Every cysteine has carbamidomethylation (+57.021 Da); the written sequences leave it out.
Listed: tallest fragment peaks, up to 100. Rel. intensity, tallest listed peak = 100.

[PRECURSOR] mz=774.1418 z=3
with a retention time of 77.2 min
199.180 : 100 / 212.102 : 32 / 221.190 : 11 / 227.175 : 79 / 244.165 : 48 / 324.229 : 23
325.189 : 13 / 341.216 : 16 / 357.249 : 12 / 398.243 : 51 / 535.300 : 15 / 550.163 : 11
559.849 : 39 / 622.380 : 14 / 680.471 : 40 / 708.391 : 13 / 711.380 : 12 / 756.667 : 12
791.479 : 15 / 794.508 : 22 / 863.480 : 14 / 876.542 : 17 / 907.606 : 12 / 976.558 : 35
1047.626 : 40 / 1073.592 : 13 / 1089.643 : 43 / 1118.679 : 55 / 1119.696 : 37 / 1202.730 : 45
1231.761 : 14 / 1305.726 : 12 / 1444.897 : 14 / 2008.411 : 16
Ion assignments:
199.180 → a2
227.175 → b2
1118.679 → y10
244.165 → y2
1202.730 → b13
1089.643 → b12
1047.626 → y21++
680.471 → y6
559.849 → y10++
212.102 → internal PN
324.229 → internal PIL
794.508 → y7
876.542 → b9
341.216 → internal LAGV
791.479 → y15++
1444.897 → y14
1231.761 → y11
325.189 → internal LPN
357.249 → y3
907.606 → y8
Proposed peptides:
- LLAGVTIAHGGVLPNINPILLPK | probable, 90%
Mods: none | Monoisotopic mass: 2319.4042 Da | Neutral mass: 2319.404 Da

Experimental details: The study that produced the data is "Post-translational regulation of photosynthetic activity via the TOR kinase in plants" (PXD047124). Sampled organism(s): Nicotiana benthamiana. Sample details: material: leaf. Digestion protease: trypsin. Instrument: Q Exactive; fragmentation: HCD.